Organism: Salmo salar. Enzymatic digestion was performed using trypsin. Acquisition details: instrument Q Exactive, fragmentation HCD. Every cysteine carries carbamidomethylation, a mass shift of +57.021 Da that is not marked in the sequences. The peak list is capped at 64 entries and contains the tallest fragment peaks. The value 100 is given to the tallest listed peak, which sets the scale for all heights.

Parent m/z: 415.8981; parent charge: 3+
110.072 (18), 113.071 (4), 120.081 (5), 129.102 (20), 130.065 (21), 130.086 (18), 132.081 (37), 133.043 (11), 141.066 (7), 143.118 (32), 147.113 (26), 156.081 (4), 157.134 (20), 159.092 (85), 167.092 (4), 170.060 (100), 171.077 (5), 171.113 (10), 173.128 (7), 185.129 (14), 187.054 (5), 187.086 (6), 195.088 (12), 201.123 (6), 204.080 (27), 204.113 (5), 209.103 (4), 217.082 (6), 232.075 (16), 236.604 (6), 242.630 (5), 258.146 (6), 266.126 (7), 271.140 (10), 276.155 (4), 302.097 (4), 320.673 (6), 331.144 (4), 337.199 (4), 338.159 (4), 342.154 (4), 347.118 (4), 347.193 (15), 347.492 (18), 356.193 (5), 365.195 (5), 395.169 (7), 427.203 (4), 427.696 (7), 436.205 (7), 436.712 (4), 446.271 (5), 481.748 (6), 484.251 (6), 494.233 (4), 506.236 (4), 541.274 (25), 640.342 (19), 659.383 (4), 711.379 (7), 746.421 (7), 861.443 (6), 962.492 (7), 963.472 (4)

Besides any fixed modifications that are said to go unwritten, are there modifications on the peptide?
No, there is none to report.

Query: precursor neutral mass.
That works out to 1244.672 Da: (m/z − 1.00728) × 3.

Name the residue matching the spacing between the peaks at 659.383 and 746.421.
Gap 87.038: serine (S), residue mass 87.032.

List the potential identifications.
LAVTDSNVNGKK
Match confidence: 0.99

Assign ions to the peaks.
- y1, 147.113
- a2, 157.134
- y1-18, 129.102
- y1-17, 130.086
- b2, 185.129
- y9, 962.492
- y7, 746.421
- y8, 861.443
- y9^2, 481.748
- y4, 446.271
- y7-17^2, 365.195
- y6, 659.383

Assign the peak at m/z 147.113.
Peak m/z 147.113 -> y1: the last residue (K), charge 1+.

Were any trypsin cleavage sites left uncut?
The number of missed sites is 1: after K11.

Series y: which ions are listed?
y1, y4, y6, y7, y8 and y9.